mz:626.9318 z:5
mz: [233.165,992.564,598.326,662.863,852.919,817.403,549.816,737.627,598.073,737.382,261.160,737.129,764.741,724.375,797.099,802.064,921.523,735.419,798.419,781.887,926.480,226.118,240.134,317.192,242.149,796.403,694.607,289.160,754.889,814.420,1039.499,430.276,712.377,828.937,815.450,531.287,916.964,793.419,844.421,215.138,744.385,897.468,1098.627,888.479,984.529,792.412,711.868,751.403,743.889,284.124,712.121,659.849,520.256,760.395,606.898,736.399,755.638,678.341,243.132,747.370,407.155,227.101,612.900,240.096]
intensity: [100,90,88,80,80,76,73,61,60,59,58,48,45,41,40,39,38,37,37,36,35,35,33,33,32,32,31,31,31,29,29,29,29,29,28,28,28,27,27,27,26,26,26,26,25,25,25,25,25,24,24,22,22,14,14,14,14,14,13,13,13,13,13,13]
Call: LATALQKLEEAEKAADESERGMKVIENR isolated at M+1, probability 0.90
Theoretical neutral mass: 3128.6136 Da
Residues whose order the peaks leave open: L1-K7, L8-E10, A11-E12, S18-V24, I25-E26, N27-R28
Fragment annotation: 289.160 (y2) | 531.287 (y4) | 659.849 (y11^2) | 678.341 (y18^3) | 724.375 (y12^2) | 781.887 (y13^2) | 802.064 (y21^3) | 817.403 (y14^2) | 852.919 (y15^2) | 897.468 (b17-H2O^2) | 916.964 (y16^2)

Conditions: Sample origin: Homo sapiens. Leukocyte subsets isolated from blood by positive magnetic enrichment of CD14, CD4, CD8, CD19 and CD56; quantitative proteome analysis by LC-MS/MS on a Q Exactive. The digesting enzyme was trypsin. Precursor fragmentation: HCD.